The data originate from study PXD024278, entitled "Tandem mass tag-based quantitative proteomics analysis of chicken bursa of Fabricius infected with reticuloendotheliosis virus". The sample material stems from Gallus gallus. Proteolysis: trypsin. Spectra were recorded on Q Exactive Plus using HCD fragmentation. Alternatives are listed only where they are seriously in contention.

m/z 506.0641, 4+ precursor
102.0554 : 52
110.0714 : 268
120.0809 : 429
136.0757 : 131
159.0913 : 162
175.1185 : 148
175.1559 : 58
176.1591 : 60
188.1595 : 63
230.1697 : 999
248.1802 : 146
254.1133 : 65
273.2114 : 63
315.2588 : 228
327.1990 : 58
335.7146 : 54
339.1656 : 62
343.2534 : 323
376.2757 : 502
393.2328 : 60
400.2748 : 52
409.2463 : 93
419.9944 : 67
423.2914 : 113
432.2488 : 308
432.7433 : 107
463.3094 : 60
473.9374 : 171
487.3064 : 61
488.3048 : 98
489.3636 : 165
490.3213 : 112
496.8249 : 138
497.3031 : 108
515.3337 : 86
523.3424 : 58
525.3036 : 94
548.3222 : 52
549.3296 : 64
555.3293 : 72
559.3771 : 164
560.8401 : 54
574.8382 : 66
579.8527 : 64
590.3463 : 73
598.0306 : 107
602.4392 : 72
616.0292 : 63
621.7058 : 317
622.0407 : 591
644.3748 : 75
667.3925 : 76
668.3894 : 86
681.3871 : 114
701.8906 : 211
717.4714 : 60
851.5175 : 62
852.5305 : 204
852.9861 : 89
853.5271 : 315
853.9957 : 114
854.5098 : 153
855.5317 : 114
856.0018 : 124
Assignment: [TMT6plex]-FK[TMT6plex]EEGVRDILK[TMT6plex] [almost certain, 99%]
Modified residues: a TMT 6/10/11-plex tag on the N-terminus, a TMT 6/10/11-plex tag on K2 and a TMT 6/10/11-plex tag on K11 | Molecular formula: C84[13C]12H160N19[15N]3O24 | Bond coverage: 9 of 10 | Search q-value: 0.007 | Source protein: Isoleucine--tRNA ligase, cytoplasmic (IARS, A0A8V1AAK5) | Protein positions: 656-666 | Taxon: Gallus gallus | Order not shown by the fragments: F1-K2
Identified fragments:
102.0554 : 52 <immonium E>
110.0714 : 268 <unknown>
120.0809 : 429 <immonium F>
136.0757 : 131 <unknown>
159.0913 : 162 <unknown>
175.1185 : 148 <unknown>
175.1559 : 58 <unknown>
176.1591 : 60 <unknown>
188.1595 : 63 <unknown>
230.1697 : 999 <intact tag>
248.1802 : 146 <unknown>
254.1133 : 65 <unknown>
273.2114 : 63 <unknown>
315.2588 : 228 <unknown>
327.1990 : 58 <unknown>
335.7146 : 54 <unknown>
339.1656 : 62 <unknown>
343.2534 : 323 <unknown>
376.2757 : 502 <y1>
393.2328 : 60 <unknown>
400.2748 : 52 <unknown>
409.2463 : 93 <unknown>
419.9944 : 67 <unknown>
423.2914 : 113 <unknown>
432.2488 : 308 <unknown>
432.7433 : 107 <unknown>
463.3094 : 60 <unknown>
473.9374 : 171 <b8+++>
487.3064 : 61 <unknown>
488.3048 : 98 <unknown>
489.3636 : 165 <y2>
490.3213 : 112 <unknown>
496.8249 : 138 <unknown>
497.3031 : 108 <unknown>
515.3337 : 86 <y7++>
523.3424 : 58 <unknown>
525.3036 : 94 <b5++>
548.3222 : 52 <unknown>
549.3296 : 64 <b10+++>
555.3293 : 72 <unknown>
559.3771 : 164 <unknown>
560.8401 : 54 <unknown>
574.8382 : 66 <b6++>
579.8527 : 64 <y8++>
590.3463 : 73 <unknown>
598.0306 : 107 <unknown>
602.4392 : 72 <y3>
616.0292 : 63 <unknown>
621.7058 : 317 <unknown>
622.0407 : 591 <unknown>
644.3748 : 75 <y9++>
667.3925 : 76 <unknown>
668.3894 : 86 <unknown>
681.3871 : 114 <unknown>
701.8906 : 211 <b8-NH3++>
717.4714 : 60 <y4>
851.5175 : 62 <unknown>
852.5305 : 204 <unknown>
852.9861 : 89 <unknown>
853.5271 : 315 <unknown>
853.9957 : 114 <unknown>
854.5098 : 153 <unknown>
855.5317 : 114 <unknown>
856.0018 : 124 <unknown>